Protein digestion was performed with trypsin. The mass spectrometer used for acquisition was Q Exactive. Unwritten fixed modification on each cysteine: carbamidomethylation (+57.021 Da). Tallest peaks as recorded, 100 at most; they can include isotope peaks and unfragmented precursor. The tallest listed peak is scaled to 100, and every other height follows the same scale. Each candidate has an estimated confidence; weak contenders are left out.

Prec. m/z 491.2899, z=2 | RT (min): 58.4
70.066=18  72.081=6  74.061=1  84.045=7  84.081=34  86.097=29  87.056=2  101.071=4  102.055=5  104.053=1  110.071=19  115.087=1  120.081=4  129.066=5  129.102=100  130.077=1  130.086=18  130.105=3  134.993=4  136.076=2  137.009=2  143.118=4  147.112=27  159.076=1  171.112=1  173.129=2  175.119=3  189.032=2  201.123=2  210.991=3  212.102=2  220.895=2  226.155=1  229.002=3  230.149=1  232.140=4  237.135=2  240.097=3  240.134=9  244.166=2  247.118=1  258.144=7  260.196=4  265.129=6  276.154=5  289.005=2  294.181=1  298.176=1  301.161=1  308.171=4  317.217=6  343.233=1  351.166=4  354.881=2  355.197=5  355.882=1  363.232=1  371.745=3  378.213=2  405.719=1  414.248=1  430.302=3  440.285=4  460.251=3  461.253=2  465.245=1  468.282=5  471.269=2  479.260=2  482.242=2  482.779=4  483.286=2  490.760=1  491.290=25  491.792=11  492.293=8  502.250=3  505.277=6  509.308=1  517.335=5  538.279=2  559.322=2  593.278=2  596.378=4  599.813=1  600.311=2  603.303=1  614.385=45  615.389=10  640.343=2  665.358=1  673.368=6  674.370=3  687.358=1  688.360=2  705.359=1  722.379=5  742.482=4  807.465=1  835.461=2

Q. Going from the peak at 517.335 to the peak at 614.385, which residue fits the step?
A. The step is 97.050; proline (P) has residue mass 97.053 and matches it.

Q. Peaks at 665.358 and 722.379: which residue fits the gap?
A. Gap 57.021: glycine (G), residue mass 57.021.

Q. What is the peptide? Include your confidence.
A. (pyro)-QQKPSLGIK
Confidence in the match: 99%
Other candidates: none

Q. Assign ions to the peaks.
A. {"70.066": "imm(P)", "84.045": "a1", "84.081": "imm(K-17)", "86.097": "imm(L/I)", "101.071": "imm(Q)", "129.102": "y1-18", "130.086": "y1-17", "130.105": "y1-18 iso1", "147.112": "y1", "212.102": "a2", "240.097": "b2", "240.134": "internal SLG-18", "258.144": "internal SLG", "260.196": "y2", "298.176": "internal PSL", "317.217": "y3", "351.166": "b3-17", "355.197": "internal PSLG", "363.232": "y7-17(2+)", "371.745": "y7(2+)", "430.302": "y4", "465.245": "b4", "468.282": "internal PSLGI", "482.779": "p-17(2+)", "483.286": "p-17(2+) iso1", "491.290": "p(2+)", "491.792": "p(2+) iso1", "492.293": "p(2+) iso2", "517.335": "y5", "596.378": "y6-18", "614.385": "y6", "615.389": "y6 iso1", "665.358": "b6", "705.359": "b7-17", "722.379": "b7", "742.482": "y7", "807.465": "a8", "835.461": "b8"}